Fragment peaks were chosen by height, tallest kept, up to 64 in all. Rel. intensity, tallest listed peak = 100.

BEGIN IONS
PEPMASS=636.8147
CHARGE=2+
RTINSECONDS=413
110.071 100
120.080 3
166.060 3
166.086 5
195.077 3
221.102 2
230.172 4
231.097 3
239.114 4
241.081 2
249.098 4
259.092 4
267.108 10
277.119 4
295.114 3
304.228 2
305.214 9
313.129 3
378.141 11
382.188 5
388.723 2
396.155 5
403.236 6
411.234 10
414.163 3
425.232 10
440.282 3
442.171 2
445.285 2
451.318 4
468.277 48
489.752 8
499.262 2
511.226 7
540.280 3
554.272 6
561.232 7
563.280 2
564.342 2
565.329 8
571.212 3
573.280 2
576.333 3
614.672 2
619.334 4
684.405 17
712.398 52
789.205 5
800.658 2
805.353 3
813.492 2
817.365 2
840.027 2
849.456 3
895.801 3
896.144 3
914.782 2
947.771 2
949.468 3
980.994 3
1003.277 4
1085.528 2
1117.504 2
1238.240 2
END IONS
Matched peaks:
- 166.086: y1 +F
- 561.232: y4 +HEE
- 805.353: y6 +PF
- 468.277: b1 +(+304.21)-Y
- 565.329: b2 +P
- 712.398: b3 +F
- 849.456: b4 +H
- 425.232: b4(2+)
- 489.752: b5(2+) +E
- 554.272: b6(2+) +E
- 277.119: y2-H2O
- 440.282: a1
- 684.405: a3
- 231.097: int(EE-CO)
- 239.114: int(HE-CO)
- 241.081: int(EE-H2O)
- 249.098: int(HE-H2O)
- 259.092: int(EE)
- 267.108: int(HE)
- 382.188: int(PFH)
- 511.226: int(PFHE)
- 110.071: imm(H)
- 120.080: imm(F)
- 305.214: tag ion
Peptide candidates:
1. (+304.21)-YPFHEEF, fairly confident, 90%
Mass error: +0.1 ppm
Explained intensity: 72%
Backbone bonds with an ion: 6 of 6
Peptide ends: one end was not made by the enzyme
Order taken from the database: none

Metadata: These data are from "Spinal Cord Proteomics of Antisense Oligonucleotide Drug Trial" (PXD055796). Source species: Homo sapiens. Conditions of this sample: run type: fraction series; material: spinal cord tissue; extract: high-pH reversed-phase peptide fraction; fraction: 62. Protease for the digest: trypsin. Fragmentation was carried out by HCD, with Orbitrap Astral as the instrument.